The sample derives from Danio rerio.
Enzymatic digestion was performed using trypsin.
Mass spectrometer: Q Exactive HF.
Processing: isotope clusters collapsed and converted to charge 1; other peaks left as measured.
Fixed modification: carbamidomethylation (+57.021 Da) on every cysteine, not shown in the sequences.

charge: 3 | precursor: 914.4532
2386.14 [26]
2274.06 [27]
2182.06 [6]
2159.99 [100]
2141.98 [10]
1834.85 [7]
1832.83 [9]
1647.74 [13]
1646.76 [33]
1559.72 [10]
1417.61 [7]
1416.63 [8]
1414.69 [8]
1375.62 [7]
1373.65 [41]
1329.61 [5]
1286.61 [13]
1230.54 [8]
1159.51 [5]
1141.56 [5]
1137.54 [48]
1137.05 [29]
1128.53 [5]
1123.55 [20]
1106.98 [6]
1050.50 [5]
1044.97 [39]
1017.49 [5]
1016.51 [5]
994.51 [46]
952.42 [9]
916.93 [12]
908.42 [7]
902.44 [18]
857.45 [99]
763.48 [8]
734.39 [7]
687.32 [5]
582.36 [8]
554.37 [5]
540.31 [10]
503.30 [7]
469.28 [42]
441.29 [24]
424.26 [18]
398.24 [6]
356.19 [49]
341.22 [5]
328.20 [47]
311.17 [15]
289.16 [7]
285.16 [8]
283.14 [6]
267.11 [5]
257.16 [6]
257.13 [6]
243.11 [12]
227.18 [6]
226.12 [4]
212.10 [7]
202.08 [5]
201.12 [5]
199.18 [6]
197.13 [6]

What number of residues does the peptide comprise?
Length: 25 residues.

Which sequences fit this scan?
- AGGGLIIAGQAWSWSYEHPQENTIR (secure, 99%)

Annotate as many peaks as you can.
{"internal-LI-CO": 199.18, "internal-PQ": 226.12, "internal-LI": 227.18, "b4+": 243.11, "internal-AGQ": 257.13, "internal-EH": 267.11, "internal-GGGL": 285.16, "a5+": 328.20, "internal-GGLI": 341.22, "b5+": 356.19, "a6+": 441.29, "b6+": 469.28, "y4+": 503.30, "a7+": 554.37, "b7+": 582.36, "y11++": 687.32, "y7+": 857.45, "y14-NH3++": 908.42, "y14++": 916.93, "y15++": 952.42, "y8+": 994.51, "y17++": 1044.97, "y9+": 1123.55, "y19-NH3++": 1128.53, "y19++": 1137.05, "y19++ isotope": 1137.54, "y10+": 1286.61, "y11+": 1373.65, "y12+": 1559.72, "y13+": 1646.76, "y14+": 1832.83, "y18-H2O+": 2141.98, "y18+": 2159.99, "y20+": 2386.14}

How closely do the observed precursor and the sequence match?
Calculated m/z: 914.4525; error: +0.7 ppm.

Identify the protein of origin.
TRPM8 channel-associated factor homolog (tcaf, A4IG42), residues 143 to 167; it is shared, with other genes numbering 1.

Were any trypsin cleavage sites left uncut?
Zero missed sites.

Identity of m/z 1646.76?
The peak at m/z 1646.76 comes from y13+, that is, the last 13 residues (SWSYEHPQENTIR), charge 1+.